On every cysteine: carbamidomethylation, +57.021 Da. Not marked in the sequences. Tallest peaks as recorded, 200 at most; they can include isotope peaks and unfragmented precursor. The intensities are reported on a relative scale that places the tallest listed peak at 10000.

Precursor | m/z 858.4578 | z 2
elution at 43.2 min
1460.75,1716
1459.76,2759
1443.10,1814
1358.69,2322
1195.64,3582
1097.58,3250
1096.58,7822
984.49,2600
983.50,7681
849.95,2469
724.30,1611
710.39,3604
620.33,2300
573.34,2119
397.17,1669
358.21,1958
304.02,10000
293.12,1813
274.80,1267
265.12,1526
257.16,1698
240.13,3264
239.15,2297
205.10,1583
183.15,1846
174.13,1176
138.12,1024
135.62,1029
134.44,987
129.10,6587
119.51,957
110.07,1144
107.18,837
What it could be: {"KQTYVIGTDHAGANLK": "probable"}
Modifications: none
Elemental formula: C75H122N22O24
Theoretical neutral mass: 1714.9002 Da
Precursor error: +0.5 ppm
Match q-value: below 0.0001
Protein: Ribose-5-phosphate isomerase B (rpiB, A0AAI8MLS2)
Residues: 6-21
Organism: Helicobacter cinaedi
Observed mass: 1714.901 Da
Interpreted peaks:
y6 573.34
y7 710.39
y10 983.50
y11 1096.58
y12 1195.64
y13 1358.69
y14 1459.76
b2 257.16
b3 358.21
b5 620.33
y1-H2O 129.10
b2-H2O 239.15
b2-NH3 240.13
parent-NH3(2+) 849.95
imm H 110.07
y11 isotope 1097.58
y14 isotope 1460.75

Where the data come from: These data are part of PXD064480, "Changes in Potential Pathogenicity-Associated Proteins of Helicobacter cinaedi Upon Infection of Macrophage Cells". The biological source of the sample is Helicobacter cinaedi CCUG 18818 = ATCC BAA-847. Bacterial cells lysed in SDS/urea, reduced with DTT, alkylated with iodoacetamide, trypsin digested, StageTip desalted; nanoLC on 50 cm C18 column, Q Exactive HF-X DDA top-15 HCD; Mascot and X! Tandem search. The sample: strain: ATCC BAA-847. Digested with trypsin.